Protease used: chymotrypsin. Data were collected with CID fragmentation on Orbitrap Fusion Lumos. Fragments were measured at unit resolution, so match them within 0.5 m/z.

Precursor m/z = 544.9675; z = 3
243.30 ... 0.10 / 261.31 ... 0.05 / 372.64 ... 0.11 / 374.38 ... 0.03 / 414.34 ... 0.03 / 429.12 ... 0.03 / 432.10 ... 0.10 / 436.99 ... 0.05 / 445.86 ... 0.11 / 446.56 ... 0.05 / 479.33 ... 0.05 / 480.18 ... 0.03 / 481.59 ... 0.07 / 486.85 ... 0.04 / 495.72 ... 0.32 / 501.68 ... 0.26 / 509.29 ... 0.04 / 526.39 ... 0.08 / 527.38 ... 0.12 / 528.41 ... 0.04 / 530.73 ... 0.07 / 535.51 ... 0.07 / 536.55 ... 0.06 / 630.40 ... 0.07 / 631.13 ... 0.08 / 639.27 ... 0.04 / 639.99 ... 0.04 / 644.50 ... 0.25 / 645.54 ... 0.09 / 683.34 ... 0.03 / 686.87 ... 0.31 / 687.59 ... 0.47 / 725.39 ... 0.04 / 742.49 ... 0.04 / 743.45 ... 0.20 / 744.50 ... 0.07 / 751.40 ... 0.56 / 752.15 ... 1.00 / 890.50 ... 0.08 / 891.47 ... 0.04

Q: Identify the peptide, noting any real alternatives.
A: {"VKFEGDTLVNRIEL": 0.99}

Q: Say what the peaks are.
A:
243.30	y2-H2O
261.31	y2
372.64	y6++
374.38	y3
429.12	y7++
445.86	b8++
479.33	y8++
495.72	b9++
501.68	b13+++
644.50	y5
645.54	y5 iso1
686.87	b12++
743.45	y6
744.50	y6 iso1
751.40	b13++
890.50	b8
891.47	b8 iso1

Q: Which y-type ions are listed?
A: y2, y3, y5, y6, y7 and y8.

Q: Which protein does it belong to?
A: Green fluorescent protein (GFP, P42212, Aequorea victoria), residues 112 to 125.

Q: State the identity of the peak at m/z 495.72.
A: m/z 495.72 is assigned as b9++, that is, the first 9 residues (VKFEGDTLV), charge 2+.